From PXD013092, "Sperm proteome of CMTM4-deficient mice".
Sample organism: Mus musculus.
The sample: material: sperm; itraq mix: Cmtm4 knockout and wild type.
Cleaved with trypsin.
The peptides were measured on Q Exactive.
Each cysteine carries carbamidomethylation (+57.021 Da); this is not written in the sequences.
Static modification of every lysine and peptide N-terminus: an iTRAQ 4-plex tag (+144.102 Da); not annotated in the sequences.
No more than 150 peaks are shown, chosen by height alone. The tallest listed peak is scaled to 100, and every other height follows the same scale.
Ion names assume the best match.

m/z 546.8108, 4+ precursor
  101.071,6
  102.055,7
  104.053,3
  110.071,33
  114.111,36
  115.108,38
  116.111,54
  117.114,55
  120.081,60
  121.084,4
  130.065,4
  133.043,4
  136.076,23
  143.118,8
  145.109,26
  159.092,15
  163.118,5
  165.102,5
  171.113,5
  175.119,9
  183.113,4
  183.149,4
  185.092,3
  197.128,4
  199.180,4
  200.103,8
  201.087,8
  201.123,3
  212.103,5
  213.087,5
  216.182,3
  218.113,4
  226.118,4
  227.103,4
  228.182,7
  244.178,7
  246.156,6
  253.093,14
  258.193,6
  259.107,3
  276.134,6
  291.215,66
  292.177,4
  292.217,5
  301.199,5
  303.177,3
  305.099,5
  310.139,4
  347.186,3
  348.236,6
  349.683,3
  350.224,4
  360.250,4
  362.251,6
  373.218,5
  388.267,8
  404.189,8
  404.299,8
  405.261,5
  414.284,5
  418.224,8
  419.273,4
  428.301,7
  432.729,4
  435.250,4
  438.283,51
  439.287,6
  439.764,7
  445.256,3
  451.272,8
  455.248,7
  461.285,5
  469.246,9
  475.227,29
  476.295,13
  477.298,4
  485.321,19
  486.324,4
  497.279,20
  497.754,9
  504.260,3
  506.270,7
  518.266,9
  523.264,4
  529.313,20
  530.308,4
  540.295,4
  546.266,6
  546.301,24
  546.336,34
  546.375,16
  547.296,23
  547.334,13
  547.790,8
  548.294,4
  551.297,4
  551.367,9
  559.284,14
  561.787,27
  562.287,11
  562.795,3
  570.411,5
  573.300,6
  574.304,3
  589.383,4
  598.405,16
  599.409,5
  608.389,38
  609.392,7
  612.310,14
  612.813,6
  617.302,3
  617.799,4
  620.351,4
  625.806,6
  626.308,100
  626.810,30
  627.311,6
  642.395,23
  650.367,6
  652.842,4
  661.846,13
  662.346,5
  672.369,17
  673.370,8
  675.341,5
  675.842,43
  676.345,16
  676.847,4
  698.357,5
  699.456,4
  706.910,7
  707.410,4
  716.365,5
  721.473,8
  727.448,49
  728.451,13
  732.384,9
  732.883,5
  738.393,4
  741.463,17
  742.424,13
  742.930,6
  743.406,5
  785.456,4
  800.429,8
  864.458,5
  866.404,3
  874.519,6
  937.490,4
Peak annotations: 291.215 y1; 438.283 y2; 551.367 y3; 608.389 y4; 721.473 y5; 244.178 b1; 373.218 b2; 559.284 b4; 672.369 b5; 743.406 b6; 800.429 b7; 937.490 b8; 469.246 b8^2; 497.754 b9^2; 561.787 b10^2; 626.308 b11^2; 675.842 b12^2; 732.384 b13^2; 617.302 b11-H2O^2; 617.799 b11-NH3^2; 216.182 a1; 143.118 internal IG-CO; 171.113 internal IG; 201.087 internal EA; 101.071 Q immonium; 102.055 E immonium; 110.071 H immonium; 120.081 F immonium; 145.109 intact tag; 114.111 reporter; 115.108 reporter; 116.111 reporter; 117.114 reporter; 121.084 F immonium isotope; 292.217 y1 isotope; 439.287 y2 isotope; 562.287 b10^2 isotope; 609.392 y4 isotope; 626.810 b11^2 isotope; 627.311 b11^2 2nd isotope; 673.370 b5 isotope; 676.345 b12^2 isotope; 676.847 b12^2 2nd isotope; 732.883 b13^2 isotope
Plausible peptides:
  VEADLAGHGQEVLIGLFK, 99%
Modified residues: only the fixed ones | Chemical formula: C94[13C]6H162N24[15N]2O28 | Precursor error: -2.4 ppm | Bond coverage: 16 of 17 | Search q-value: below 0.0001 | Organism: Mus musculus | Precursor neutral mass: 2183.214 Da | Stretches of unproven order: A3-D4